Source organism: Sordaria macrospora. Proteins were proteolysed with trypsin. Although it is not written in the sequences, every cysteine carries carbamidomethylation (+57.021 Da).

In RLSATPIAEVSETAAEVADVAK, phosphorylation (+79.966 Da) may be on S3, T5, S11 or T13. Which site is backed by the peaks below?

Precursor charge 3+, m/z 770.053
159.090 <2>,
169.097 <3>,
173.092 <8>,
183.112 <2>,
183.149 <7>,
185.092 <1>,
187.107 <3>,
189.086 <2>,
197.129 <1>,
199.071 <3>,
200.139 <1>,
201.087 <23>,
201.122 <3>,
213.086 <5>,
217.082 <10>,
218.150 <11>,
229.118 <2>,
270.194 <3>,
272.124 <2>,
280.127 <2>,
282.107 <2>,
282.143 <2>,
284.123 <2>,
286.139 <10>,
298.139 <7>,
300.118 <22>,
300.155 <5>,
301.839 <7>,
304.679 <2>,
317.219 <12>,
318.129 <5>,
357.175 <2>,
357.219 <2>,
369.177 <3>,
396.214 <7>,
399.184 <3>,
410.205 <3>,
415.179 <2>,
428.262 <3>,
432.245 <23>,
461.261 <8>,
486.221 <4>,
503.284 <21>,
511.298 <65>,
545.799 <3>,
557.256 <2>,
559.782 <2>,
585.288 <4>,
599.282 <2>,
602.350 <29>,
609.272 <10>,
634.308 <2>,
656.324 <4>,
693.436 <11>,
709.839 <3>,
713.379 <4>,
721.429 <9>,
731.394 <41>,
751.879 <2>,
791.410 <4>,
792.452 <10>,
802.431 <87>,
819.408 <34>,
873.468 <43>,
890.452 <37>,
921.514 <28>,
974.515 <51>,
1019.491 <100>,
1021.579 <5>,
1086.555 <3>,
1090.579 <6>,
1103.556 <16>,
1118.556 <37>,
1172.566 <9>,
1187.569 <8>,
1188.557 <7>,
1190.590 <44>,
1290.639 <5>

The modified site is T5, giving RLSAT[Phospho]PIAEVSETAAEVADVAK. With the modification on T5 there is a fit to b3 at 357.219 and b4 at 428.262; with it on S3 there is not. Ion evidence (b9 at 1019.491, b10 at 1118.556 and y12 at 1190.590) fits T5, not S11. For y10 at 974.515, b9 at 1019.491 and y12 at 1190.590, T5 gives a match and placement on T13 gives none.

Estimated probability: 98%
Fragment assignments:
169.097: internal VS-H2O
173.092: internal TA
187.107: internal VS
189.086: internal SE-CO
199.071: internal SE-H2O
200.139: y2-H2O
201.087: internal AE
201.122: y2-NH3
217.082: internal SE
218.150: y2
229.118: internal EV
270.194: b2
272.124: internal AAE
282.143: internal AEV-H2O
286.139: internal VAD
300.118: internal SET-H2O
300.155: internal AEV
304.679: b6-H3PO4 2+
317.219: y3
318.129: internal SET
357.175: internal ADVA
357.219: b3
410.205: b7 2+
415.179: internal EVAD
428.262: b4
432.245: y4
461.261: b9-H3PO4 2+
503.284: y5
511.298: b5-H3PO4
559.782: b10 2+
602.350: y6
609.272: b5
709.839: b13-NH3 2+
713.379: y7-H2O
721.429: b7-H3PO4
731.394: y7
802.431: y8
819.408: b7
873.468: y9
890.452: b8
921.514: b9-H3PO4
974.515: y10
1019.491: b9
1103.556: y11
1118.556: b10
1172.566: y12-H2O
1187.569: b11-H2O
1188.557: b11-NH3
1190.590: y12